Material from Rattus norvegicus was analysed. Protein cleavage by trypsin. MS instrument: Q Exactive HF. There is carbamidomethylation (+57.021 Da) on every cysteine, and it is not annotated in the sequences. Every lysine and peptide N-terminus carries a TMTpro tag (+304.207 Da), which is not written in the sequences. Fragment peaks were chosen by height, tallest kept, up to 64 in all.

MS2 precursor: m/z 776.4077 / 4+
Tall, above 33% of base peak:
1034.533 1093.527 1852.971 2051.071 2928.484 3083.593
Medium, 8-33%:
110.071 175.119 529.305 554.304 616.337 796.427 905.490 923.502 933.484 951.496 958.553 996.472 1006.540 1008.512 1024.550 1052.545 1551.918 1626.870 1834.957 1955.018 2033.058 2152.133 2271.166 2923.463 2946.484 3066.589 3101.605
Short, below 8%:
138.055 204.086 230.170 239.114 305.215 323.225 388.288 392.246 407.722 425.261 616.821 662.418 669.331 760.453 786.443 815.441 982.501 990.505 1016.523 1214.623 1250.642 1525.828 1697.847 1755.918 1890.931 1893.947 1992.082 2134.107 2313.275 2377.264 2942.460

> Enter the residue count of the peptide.
Residues: 22.

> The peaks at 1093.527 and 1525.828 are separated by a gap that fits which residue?
Delta = 432.301; match: lysine (K) with a TMTpro tag (residue mass 432.302).

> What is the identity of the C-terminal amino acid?
Arginine [R].

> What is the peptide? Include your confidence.
SHSPTHTPTPETKPPTEDELHR (high, 99%)

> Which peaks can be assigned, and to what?
1852.97: y13, 2051.07: y15, 1093.53: y9, 1034.53: b7-H2O, 2928.48: b21, 616.34: b3, 951.50: b6, 923.50: a6, 1626.87: y11, 110.07: imm. H, 1052.55: b7, 796.43: b5-H2O, 554.30: y4, 958.55: int. PTPETK, 2152.13: y16, 1024.55: a7, 175.12: y1, 2271.17: y17-H2O, 2033.06: y15-H2O, 933.48: b6-H2O, 529.31: b2, 996.47: y8, 1834.96: y13-H2O, 1525.83: y10, 760.45: int. PETK, 1992.08: b13-H2O, 239.11: int. TH, 616.82: b9-H2O++, 305.22: whole tag, 407.72: b5++, 2134.11: y16-H2O, 425.26: y3, 1755.92: y12, 669.33: y5, 1250.64: b9, 392.25: b1

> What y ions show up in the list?
y1, y3, y4, y5, y8, y9, y10, y11, y12, y13, y15 and y16.

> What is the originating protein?
Regulator of G-protein signaling 7 (Rgs7, P49803), residues 239 to 260.

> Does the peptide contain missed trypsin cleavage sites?
Count: 0.

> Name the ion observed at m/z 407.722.
The peak at m/z 407.722 comes from b5++, that is, the first 5 residues (SHSPT), charge 2+.